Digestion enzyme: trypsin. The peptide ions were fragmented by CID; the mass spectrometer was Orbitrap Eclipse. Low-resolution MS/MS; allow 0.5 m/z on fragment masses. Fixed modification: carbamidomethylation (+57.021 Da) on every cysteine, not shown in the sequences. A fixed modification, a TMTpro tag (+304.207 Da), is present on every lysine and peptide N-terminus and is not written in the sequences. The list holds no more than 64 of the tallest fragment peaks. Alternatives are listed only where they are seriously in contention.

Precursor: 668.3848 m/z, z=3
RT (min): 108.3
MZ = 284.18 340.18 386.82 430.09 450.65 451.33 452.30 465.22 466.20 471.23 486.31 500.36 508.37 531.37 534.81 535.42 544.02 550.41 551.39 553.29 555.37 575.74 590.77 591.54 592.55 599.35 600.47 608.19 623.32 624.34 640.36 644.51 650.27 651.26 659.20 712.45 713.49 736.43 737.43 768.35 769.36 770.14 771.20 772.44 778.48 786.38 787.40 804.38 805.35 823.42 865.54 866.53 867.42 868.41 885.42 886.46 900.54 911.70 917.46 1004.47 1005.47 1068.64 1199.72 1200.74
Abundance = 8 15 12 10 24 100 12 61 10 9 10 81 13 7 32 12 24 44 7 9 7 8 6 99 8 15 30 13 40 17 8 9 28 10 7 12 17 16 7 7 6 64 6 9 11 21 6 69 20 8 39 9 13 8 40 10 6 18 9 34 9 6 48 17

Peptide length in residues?
15 residues long.

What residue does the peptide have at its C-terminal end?
Y (tyrosine).

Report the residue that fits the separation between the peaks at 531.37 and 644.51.
That is a gap of 113.14, so it matches leucine or isoleucine (L/I) (residue mass 113.08).

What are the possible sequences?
{"LLLQQVSLPELPGEY": "high"}

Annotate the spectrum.
- 465.22: y4
- 466.20: y4 M+1
- 531.37: b2
- 534.81: b7-H2O^2
- 544.02: b7^2
- 591.54: b8-H2O^2
- 600.47: b8^2
- 644.51: b3
- 713.49: b10^2
- 770.14: b11^2
- 772.44: b4
- 804.38: y7
- 805.35: y7 M+1
- 900.54: b5
- 911.70: b14^2
- 917.46: y8
- 1004.47: y9
- 1005.47: y9 M+1
- 1068.64: b7-H2O
- 1199.72: b8
- 1200.74: b8 M+1

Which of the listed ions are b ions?
b2, b3, b4, b5, b7, b8, b10, b11 and b14.